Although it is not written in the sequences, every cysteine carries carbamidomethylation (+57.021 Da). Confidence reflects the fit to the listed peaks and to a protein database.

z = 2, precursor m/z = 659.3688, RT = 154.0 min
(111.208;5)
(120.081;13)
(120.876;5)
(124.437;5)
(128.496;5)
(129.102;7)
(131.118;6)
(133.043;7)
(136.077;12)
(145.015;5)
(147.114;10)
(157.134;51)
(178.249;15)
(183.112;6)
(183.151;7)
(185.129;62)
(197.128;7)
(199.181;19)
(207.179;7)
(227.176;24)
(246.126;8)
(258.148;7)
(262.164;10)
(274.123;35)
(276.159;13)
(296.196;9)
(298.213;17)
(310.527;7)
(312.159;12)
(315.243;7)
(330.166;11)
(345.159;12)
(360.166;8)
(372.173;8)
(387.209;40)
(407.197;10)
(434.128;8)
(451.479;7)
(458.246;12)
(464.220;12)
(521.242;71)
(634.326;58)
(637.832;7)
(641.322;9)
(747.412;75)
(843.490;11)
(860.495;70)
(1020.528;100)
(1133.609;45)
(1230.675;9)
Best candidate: ALLCLLLGGMEK
ID confidence: 0.99
Other candidates: n/a
Monoisotopic mass: 1316.7196 Da | Precursor mass error: +2.6 ppm | Backbone bonds with an ion: 10 of 11 | Taxon: Caenorhabditis elegans | Stretches of unproven order: A1-L2
Peak annotations: y1 at 147.11, y2 at 276.16, y3 at 407.20, y4 at 464.22, y5 at 521.24, y6 at 634.33, y7 at 747.41, y8 at 860.50, y9 at 1020.53, y10 at 1133.61, b2 at 185.13, b3 at 298.21, b4 at 458.25, y1-H2O at 129.10, y2-H2O at 258.15, a2 at 157.13, int(LL-CO) at 199.18, int(LL) at 227.18, int(LC-CO) at 246.13, int(LC) at 274.12, int(LLC) at 387.21, immonium C(cam) at 133.04

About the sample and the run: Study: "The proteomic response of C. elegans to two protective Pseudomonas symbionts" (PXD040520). This one is from Caenorhabditis elegans. The protease here was trypsin. The measurements used Orbitrap Fusion Lumos as the mass spectrometer and HCD for fragmentation.